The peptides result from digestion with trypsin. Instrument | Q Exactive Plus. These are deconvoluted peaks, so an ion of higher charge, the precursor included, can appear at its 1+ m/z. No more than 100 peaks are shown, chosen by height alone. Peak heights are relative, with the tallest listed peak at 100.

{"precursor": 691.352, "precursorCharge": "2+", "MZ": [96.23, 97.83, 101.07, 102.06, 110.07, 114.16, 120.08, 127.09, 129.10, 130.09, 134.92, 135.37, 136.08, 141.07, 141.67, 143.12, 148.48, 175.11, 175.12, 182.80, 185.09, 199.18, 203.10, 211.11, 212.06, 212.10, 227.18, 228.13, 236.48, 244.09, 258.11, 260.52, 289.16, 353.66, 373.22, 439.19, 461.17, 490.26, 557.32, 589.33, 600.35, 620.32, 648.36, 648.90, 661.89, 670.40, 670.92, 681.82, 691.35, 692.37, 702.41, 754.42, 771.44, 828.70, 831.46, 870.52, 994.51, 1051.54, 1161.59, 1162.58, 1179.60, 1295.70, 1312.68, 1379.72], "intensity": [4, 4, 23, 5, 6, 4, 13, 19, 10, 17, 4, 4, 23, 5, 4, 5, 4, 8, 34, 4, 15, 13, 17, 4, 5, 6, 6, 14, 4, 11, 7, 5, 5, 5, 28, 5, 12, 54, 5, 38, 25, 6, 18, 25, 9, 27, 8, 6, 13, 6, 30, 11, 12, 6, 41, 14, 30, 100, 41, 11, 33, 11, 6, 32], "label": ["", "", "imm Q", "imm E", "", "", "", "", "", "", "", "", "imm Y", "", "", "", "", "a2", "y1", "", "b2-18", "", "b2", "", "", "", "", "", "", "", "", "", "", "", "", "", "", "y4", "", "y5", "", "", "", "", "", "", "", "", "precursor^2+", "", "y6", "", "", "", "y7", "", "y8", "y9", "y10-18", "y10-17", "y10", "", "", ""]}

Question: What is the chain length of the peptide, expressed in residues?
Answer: Length: 12 residues.

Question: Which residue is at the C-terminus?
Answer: Arginine, written R.

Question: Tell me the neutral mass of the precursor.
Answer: Evaluating 2 × (m/z − 1.00728) gives 1380.689 Da.

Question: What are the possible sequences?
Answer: TTQGYELVSLDR
Confidence: 99%

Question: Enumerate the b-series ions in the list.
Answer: b2.

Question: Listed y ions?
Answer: y1, y4, y5, y6, y7, y8, y9 and y10.